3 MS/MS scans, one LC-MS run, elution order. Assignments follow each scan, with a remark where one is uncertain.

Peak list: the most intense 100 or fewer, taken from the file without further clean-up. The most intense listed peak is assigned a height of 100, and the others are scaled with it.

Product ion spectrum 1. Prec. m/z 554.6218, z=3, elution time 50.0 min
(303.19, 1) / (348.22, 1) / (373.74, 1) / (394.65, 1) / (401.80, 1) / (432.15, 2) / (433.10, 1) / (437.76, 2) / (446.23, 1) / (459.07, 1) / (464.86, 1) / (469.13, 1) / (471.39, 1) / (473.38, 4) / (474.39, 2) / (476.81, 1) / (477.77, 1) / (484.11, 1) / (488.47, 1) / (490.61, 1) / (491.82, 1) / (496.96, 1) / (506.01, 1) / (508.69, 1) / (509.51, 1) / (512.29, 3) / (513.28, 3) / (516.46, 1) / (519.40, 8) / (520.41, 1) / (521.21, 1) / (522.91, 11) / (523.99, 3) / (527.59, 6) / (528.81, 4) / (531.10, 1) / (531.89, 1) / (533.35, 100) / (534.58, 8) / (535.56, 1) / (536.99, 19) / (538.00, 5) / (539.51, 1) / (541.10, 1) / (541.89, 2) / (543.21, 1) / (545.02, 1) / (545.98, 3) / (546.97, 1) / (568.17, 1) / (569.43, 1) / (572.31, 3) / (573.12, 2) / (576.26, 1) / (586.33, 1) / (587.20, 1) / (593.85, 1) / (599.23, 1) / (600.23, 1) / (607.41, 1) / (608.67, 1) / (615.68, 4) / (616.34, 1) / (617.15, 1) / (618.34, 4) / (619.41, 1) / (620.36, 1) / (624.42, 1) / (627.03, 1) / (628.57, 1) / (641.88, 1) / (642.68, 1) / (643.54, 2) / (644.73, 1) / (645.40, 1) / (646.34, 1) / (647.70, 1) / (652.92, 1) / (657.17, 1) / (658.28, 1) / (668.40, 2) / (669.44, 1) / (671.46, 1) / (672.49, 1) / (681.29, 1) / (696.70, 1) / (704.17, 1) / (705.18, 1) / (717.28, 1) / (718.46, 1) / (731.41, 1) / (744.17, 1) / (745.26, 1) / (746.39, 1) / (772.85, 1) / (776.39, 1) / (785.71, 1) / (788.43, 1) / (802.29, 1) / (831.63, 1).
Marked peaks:
432.15 → y3 +EQR
519.40 → y4 +S
618.34 → y5 +V
473.38 → b7++
522.91 → b8++ +V
572.31 → b9++ +V
433.10 → y3 iso1
520.41 → y4 iso1
619.41 → y5 iso1
Sequences that fit:
#1 [+57.0215]-RWQAFQAVVSEQR: 55%
Precursor neutral mass: 1660.844 Da

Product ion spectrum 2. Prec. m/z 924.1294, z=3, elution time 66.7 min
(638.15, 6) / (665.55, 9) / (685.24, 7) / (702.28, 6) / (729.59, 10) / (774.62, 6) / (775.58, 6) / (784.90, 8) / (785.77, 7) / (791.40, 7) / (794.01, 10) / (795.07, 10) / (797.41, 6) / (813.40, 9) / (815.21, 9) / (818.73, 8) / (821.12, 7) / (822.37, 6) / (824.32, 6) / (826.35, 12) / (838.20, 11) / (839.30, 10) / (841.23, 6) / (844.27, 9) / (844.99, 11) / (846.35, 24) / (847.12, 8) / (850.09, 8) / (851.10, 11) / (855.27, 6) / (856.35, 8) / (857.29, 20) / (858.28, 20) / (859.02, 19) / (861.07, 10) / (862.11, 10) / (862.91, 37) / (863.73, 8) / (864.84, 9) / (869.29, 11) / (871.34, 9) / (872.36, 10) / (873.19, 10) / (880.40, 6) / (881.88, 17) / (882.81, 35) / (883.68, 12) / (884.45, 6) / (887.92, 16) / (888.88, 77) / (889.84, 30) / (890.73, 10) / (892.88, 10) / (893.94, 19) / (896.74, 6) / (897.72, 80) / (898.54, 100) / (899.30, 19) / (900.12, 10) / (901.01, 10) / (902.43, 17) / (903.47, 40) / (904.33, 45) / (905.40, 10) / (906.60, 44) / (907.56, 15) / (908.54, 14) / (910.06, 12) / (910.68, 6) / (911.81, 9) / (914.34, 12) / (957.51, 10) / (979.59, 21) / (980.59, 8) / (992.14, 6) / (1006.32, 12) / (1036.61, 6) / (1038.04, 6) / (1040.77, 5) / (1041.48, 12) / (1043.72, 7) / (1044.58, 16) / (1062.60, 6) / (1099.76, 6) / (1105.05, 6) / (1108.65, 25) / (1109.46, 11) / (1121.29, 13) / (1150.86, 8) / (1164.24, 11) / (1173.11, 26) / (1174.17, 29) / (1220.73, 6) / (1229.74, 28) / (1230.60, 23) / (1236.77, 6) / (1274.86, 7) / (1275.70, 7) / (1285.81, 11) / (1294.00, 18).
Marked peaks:
702.28 → y5
665.55 → y11++
729.59 → y12++ +Q
794.01 → y13++ +E
979.59 → y16++ +LEE
1108.65 → y18++ +EE
1173.11 → y19++ +E
1229.74 → y20++ +L
862.91 → y21+++ +Q
813.40 → b7
797.41 → y6-H2O
Sequences that fit:
#1 IAQLEEELEEEQGNTELIND[+57.0215]RLK: 55%
#2 IAQLEEELEEEQGNTE[+57.0215]LINDRLK: 10%
The peaks do not settle the modification site.
Precursor neutral mass: 2769.366 Da

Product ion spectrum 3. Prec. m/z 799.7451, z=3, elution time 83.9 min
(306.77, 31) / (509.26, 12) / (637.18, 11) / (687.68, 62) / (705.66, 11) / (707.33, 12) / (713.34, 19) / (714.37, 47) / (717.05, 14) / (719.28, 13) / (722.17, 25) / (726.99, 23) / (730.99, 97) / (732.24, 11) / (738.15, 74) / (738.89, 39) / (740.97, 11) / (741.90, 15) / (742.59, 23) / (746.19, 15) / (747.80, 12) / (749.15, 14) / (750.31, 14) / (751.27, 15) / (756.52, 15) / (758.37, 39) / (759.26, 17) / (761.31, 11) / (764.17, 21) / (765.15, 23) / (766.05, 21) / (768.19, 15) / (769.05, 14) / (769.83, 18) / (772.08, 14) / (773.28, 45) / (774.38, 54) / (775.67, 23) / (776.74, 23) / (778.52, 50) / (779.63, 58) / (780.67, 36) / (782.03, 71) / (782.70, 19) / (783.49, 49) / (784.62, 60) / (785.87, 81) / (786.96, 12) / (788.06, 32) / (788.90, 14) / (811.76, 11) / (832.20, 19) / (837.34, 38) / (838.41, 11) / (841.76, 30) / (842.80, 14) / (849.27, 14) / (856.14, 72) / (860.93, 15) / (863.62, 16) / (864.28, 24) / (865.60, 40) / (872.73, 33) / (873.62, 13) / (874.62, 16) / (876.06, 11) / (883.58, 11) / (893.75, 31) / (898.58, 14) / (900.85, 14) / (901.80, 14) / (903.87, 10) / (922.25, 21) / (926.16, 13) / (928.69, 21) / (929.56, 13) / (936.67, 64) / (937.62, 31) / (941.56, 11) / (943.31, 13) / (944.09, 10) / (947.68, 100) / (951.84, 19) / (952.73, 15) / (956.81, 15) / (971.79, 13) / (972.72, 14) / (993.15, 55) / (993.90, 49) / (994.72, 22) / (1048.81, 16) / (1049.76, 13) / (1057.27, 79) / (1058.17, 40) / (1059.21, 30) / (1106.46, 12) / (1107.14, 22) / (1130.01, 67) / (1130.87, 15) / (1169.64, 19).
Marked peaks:
774.38 → y6
726.99 → y12++
872.73 → y14++ +QY
936.67 → y15++ +Q
993.15 → y16++ +L
1057.27 → y17++ +Q
1106.46 → y18++ +V
738.15 → y18+++
747.80 → b13++
637.18 → b6-NH3
Sequences that fit:
#1 ANVQLQQYLADLHEAE[+57.0215]AWIK: 35%
#2 ANVQLQQYLADLH[+57.0215]EAEAWIK: 10%
#3 ANVQLQQYLADLHE[+57.0215]AEAWIK: 10%
#4 ANVQLQQYLADLHEAEAWIK[+57.0215]: 5%
The peaks do not settle the modification site.
Precursor neutral mass: 2396.213 Da

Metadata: The proteins had been digested by trypsin. Which fragmentation method? CID. Fragment m/z values are accurate only to about 0.5.